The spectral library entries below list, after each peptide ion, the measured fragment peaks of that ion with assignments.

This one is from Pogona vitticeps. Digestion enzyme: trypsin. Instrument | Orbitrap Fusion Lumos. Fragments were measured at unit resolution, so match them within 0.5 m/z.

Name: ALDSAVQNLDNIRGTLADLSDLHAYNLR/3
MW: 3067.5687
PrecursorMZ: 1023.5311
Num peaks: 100
158.33 2 y1-NH3
159.41 4
185.91 2
187.73 4
258.99 2
277.30 2
301.02 2
303.26 3
330.39 2
346.20 2
348.66 2
372.59 1
388.30 2
389.31 4
390.55 2
414.76 2
441.27 3
442.77 2
443.78 2
444.83 4
445.91 2
447.37 2
458.98 5
460.67 2
462.00 3
557.94 3
559.39 2
566.31 3
602.58 2
636.89 6
637.84 3
773.89 9 y6
774.95 3 y6 iso1
832.99 2
839.05 3
841.80 2 b16++
871.88 5
886.81 10 y7
888.29 10
895.51 3
908.92 8
924.56 7
956.57 5
962.68 8
964.90 4 y17++
994.78 2
999.74 1
1001.80 6 y8
1069.77 2
1070.83 5
1079.43 22 y19++
1084.17 2
1088.91 13 y9
1126.98 3 y20-H2O++
1136.00 22 y20++
1141.03 2
1156.92 2
1175.93 2
1183.93 14 y10-H2O or y21-H2O++
1193.58 68
1201.92 22 y10
1217.48 4 b23++
1225.88 2
1240.01 9
1248.15 57
1257.51 100
1262.35 7
1271.85 2
1276.42 2
1289.07 6
1297.55 9 y23-H2O++
1306.98 85
1311.87 11
1316.84 9 y11
1333.25 7
1342.14 32 y24++
1367.92 2
1376.60 7 y25-H2O++
1385.65 36 y25++
1391.02 2
1410.88 6 b13
1424.66 3
1434.08 13 y26-H2O++
1443.13 51 y26++
1447.97 2
1481.86 3
1498.84 6
1500.85 4 y13
1568.88 3 b15
1609.86 3
1626.88 6
1658.90 6
1681.94 2
1683.88 3
1725.93 4
1752.98 1
1796.94 3
1867.96 5
1883.97 2
1980.95 2
Assignment confidence: almost certain

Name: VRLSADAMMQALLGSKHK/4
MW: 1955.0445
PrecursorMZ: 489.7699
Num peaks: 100
173.09 11
175.21 8
187.20 10
229.24 7
260.07 11
284.16 11 y2
315.12 7
321.78 8 b6++
331.18 13
334.34 9
347.10 7
358.02 9
369.50 8
371.85 9
374.00 9
375.95 18
382.50 7
389.02 10
392.06 11
394.10 10
396.94 8
400.11 17
402.01 24
404.23 8
405.29 10
408.53 9
409.61 12
414.11 8
415.88 14
417.71 9
419.01 13
420.01 24
423.14 7
425.17 10
426.14 9
427.35 28
435.83 9
438.19 13
439.35 8
441.31 10
444.20 15
447.09 9
450.19 8
453.98 16
456.23 15 b4
458.86 10
459.79 8
462.29 13
465.96 10
472.08 46
473.01 13
473.86 19
476.12 8
480.29 9
481.40 21
482.59 46
486.03 10
496.33 17
499.43 12 y4 or a5
507.85 14
521.86 7
523.21 8
527.39 18 b5
534.81 7
538.35 8 y5-H2O
539.58 16
543.52 8
548.05 17
553.05 15
556.57 100 y10++ or y5
557.37 43
570.30 10
576.60 20
590.50 7
600.51 9
613.36 8
614.44 11
618.51 8
622.44 33 y11++
625.49 7
634.11 45
642.36 80 b6
646.38 8
651.41 8 y6-H2O
657.65 14
658.40 7
669.43 32 y6
689.34 11
695.47 8 b7-H2O
698.56 8
713.39 92 b7
715.50 10 y13++
782.52 21 y7
792.37 8
816.49 14 a8
826.43 8 b8-H2O
844.45 47 b8
853.54 35 y8
964.62 8 y9-NH3
981.65 10 y9
Assignment confidence: almost certain

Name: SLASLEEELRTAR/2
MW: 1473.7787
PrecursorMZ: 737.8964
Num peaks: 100
175.47 21
177.44 13
187.47 14
251.98 16
253.87 18
438.96 18
516.62 15
600.25 16
602.56 24 y10++
616.83 22
629.61 27
637.91 16 y11++
638.70 23
695.20 18
709.83 20
714.16 14
716.17 20
717.03 36
720.60 26
723.39 29
729.58 100
745.52 48 y6
765.57 15
773.77 19
778.91 18
801.54 22
802.73 23
811.70 14
814.58 15
829.55 16
834.65 24
845.66 15
848.84 23
851.64 17
857.70 49
867.13 30
871.45 18
874.77 40
875.72 18
878.66 16
885.60 19
889.64 16
894.57 24
900.24 52
902.75 50
908.68 18
922.60 15
931.61 33
939.47 35
943.54 15
945.66 21
949.65 15
951.87 30
956.62 27
968.63 22
973.90 23
975.86 37
979.64 15
986.67 62
994.48 17
995.23 25
998.84 20
1003.58 32 y8
1012.70 14
1015.76 16
1019.68 14
1028.63 18
1030.75 33
1037.38 19
1039.50 22
1048.88 31
1052.60 18
1056.64 14
1075.75 16
1080.77 27
1084.78 22
1097.53 14
1099.69 38
1112.66 14
1116.69 15 y9
1118.70 36
1128.68 23 b10
1143.77 23
1148.75 16
1155.55 15
1161.67 26
1164.81 13
1168.71 16
1186.67 53
1197.86 14
1203.73 31 y10
1211.82 15
1214.73 22
1229.75 16 b11
1241.63 14
1257.70 49
1272.74 34
1274.68 13 y11
1300.70 50 b12
1318.70 25
Assignment confidence: almost certain

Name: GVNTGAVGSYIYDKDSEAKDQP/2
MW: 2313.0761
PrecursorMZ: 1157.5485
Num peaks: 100
216.55 8
226.84 10
228.30 7
244.85 9
271.89 7
273.80 6
327.64 7
344.84 13
372.71 9
384.67 9
398.63 7
411.51 7
426.61 8
443.62 10
455.54 12
472.56 11
482.49 27 b6-H2O
483.64 34
487.52 14 y4
500.56 24
531.49 7
554.47 10
558.50 12 y5
571.54 8 a7
581.48 14 b7-H2O
582.52 23 b7-NH3
599.52 13 b7
639.49 7
646.59 8
659.51 12
725.52 7 b9-H2O
756.53 8 y7-H2O
774.54 28 y7
809.52 10
850.38 8
871.53 10 y8-H2O
885.64 7
888.58 7 b10-H2O
889.56 19 y8 or b10-NH3
902.58 18
906.57 10 b10
937.59 10
942.63 11
965.63 7
972.42 8
999.64 8
1001.60 11 b11-H2O
1013.74 8 y19-H2O++
1017.66 40 y9
1022.37 14
1027.37 13
1035.86 32
1044.89 16
1050.64 6
1052.63 12
1069.67 8
1079.92 10
1082.70 7
1085.80 8
1091.34 16
1100.47 60 b21++
1109.39 7
1132.63 18 y10
1140.51 11
1148.90 23 prec-H2O++
1162.61 7
1165.65 10 b12-NH3
1180.61 34
1229.66 12
1257.65 7
1277.66 8 y11-H2O
1293.69 18
1295.66 39 y11
1310.68 7
1328.71 13
1357.70 19
1408.73 23 y12
1415.71 7
1454.75 17
1456.75 30
1472.72 32
1489.75 11
1540.77 19 b15
1543.73 14
1553.77 10 y13-H2O
1571.78 37 y13
1582.73 17
1600.75 71
1658.77 21 y14
1681.80 9
1697.79 14 y15-H2O
1699.78 38
1715.80 100 y15
1756.79 17 b17
1770.81 8
1797.83 7 y16-NH3
1814.83 35 y16
1827.83 26 b18
1885.83 10 y17
1942.84 18 y18
Assignment confidence: almost certain

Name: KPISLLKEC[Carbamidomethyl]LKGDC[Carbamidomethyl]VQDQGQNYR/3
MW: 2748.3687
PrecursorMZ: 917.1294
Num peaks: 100
243.21 16
321.28 13 b3-H2O or y2-NH3
399.95 15
637.31 14 y5
652.51 17 b6
655.79 20
685.58 14
731.52 12
748.40 14 y6-NH3
753.55 17
765.46 37 y6
774.68 15
780.59 22 b7
784.34 16 y13++
796.61 14
798.49 23
800.54 17
808.12 16
816.57 13
822.00 17 b14++
827.44 15
832.85 21
834.91 15
842.13 21
849.57 22
851.66 18
854.24 28
857.34 19
860.40 21
862.47 18 y7-H2O or b15-H2O++
869.68 34
874.71 80 y22+++
884.54 26
886.65 16
889.59 25
896.20 23
899.42 27
904.86 20
911.33 100 prec-H2O+++
926.65 19
929.54 13
933.49 13
935.21 23
942.76 13
949.74 17
956.82 15
958.65 17
973.61 14
977.36 16
984.50 16
985.71 32 y16++
990.41 18
993.19 21 b17++
997.46 18
1001.64 19
1008.44 38 y8
1016.54 14
1023.41 24
1032.81 17
1049.79 33 y17++
1054.56 16
1057.80 19
1072.14 28
1077.56 16
1081.49 15
1085.88 16 b19++
1089.97 20
1094.37 19
1097.31 17
1105.86 41 y18++
1113.69 12
1117.17 13
1119.52 14
1128.26 14
1131.27 14
1140.74 16
1144.71 12
1153.22 18
1162.96 27 y19++
1170.53 15
1176.64 62
1182.75 21 b10
1188.39 13
1196.82 19
1206.76 61
1212.47 17
1217.46 13
1254.72 19
1262.87 37 y21++
1267.63 32 y10
1290.64 16
1303.32 14
1311.55 75 y22++
1377.79 30
1382.65 13 y11
1439.62 62 y12
1461.76 13
1478.72 34
1567.79 16 y13
1591.85 16
Assignment confidence: almost certain